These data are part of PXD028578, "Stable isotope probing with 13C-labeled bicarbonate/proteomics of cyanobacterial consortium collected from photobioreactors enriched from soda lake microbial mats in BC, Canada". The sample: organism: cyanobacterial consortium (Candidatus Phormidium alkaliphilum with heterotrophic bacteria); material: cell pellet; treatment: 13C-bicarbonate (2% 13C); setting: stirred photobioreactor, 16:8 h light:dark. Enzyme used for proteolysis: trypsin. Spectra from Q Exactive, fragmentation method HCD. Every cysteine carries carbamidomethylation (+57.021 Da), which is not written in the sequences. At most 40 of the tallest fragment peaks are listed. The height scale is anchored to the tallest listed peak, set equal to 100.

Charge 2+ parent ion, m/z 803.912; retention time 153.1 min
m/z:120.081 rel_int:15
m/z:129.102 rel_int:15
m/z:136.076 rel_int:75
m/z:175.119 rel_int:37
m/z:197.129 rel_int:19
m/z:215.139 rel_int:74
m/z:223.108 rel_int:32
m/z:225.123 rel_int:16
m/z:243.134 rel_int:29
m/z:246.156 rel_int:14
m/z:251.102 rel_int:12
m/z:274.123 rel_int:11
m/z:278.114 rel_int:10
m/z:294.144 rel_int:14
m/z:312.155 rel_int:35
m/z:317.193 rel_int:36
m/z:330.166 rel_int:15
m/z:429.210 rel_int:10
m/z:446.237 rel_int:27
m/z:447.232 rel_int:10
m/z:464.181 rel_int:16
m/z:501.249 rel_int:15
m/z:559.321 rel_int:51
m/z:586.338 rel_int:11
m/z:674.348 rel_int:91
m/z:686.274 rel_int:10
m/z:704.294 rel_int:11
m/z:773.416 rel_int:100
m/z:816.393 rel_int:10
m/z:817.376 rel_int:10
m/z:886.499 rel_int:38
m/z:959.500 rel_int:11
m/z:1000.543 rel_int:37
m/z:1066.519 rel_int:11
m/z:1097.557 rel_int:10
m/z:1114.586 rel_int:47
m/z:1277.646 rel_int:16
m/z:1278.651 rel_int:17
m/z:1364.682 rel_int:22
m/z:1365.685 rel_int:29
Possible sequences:
  ELSYNNLVDLEAAR 0.90
Modified residues: none
Molecular formula: C69H111N19O25
Calculated monoisotopic mass: 1605.7999 Da
Intensity explained: 85%
Backbone bonds with an ion: 12 of 13
Order not shown by the fragments: E1-L2
Identified fragments:
| m/z | ion |
|---|---|
| 136.076 | imm(Y) |
| 175.119 | y1+ |
| 215.139 | a2+ |
| 223.108 | int(SY-CO) |
| 225.123 | b2-H2O+ |
| 243.134 | b2+ |
| 246.156 | y2+ |
| 251.102 | int(SY) |
| 278.114 | int(YN) |
| 312.155 | b3-H2O+ |
| 317.193 | y3+ |
| 330.166 | b3+ |
| 429.210 | y4-NH3+ |
| 446.237 | y4+ |
| 559.321 | y5+ |
| 674.348 | y6+ |
| 704.294 | b6-NH3+ |
| 773.416 | y7+ |
| 816.393 | b7-H2O+ |
| 817.376 | b7-NH3+ |
| 886.499 | y8+ |
| 1000.543 | y9+ |
| 1097.557 | y10-NH3+ |
| 1114.586 | y10+ |
| 1277.646 | y11+ |
| 1278.651 | y11+ 13C |
| 1364.682 | y12+ |
| 1365.685 | y12+ 13C |